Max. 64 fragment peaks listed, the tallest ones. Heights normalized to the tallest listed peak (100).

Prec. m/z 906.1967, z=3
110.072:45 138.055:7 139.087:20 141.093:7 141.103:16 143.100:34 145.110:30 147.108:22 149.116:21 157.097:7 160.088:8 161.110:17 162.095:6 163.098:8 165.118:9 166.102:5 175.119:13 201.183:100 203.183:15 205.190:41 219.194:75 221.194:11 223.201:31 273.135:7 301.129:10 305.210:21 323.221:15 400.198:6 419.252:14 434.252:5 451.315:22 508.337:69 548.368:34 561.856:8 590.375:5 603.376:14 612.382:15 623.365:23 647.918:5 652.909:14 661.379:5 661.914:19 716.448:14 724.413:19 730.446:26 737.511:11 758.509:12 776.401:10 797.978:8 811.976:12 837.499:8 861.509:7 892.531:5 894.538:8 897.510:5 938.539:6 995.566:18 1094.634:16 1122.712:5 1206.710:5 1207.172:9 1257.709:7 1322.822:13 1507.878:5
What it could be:
* (+304.21)-K(+304.21)GQTVTVHYVGTLTN(+0.98)GK(+304.21) [99%]
PTMs: an iTRAQ 8-plex tag on the N-terminus, an iTRAQ 8-plex tag on K1, deamidation on N15 and an iTRAQ 8-plex tag on K17
Formula: C100[13C]21H202N31[15N]3O35
Explained intensity: 38%
Backbone bonds with an ion: 13 of 16
Neutral mass: 2715.568 Da
Order taken from the database: G2-V5
Assigned peaks: immonium H = 110.072; whole tag = 305.210; internal VHY = 400.198; y5++ = 419.252; y1 = 451.315; y2 = 508.337; b5++ = 561.856; b6-H2O++ = 603.376; b6++ = 612.382; y3 = 623.365; b7-H2O++ = 652.909; b7++ = 661.914; y4 = 724.413; b8++ = 730.446; b1 = 737.511; b9++ = 811.976; y5 = 837.499; b10++ = 861.509; y6 = 938.539; y7 = 995.566; y8 = 1094.634; b5 = 1122.712; b7 = 1322.822

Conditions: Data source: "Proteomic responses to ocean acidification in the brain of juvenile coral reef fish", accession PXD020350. Sample: Acanthochromis polyacanthus. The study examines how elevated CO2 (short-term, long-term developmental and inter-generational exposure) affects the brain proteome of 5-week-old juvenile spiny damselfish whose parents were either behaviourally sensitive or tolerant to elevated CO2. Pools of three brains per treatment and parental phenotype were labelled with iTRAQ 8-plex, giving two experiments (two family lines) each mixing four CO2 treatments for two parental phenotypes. Recorded for this sample: material: whole brain; time: juvenile, 5 weeks old; extract: protein, tryptic peptides, SCX fractionated; mixed channels: control and elevated CO2 (short-term, long-term, inter-generational) for sensitive and tolerant parental phenotypes. Protease for the digest: trypsin. Acquisition was done on Q Exactive HF.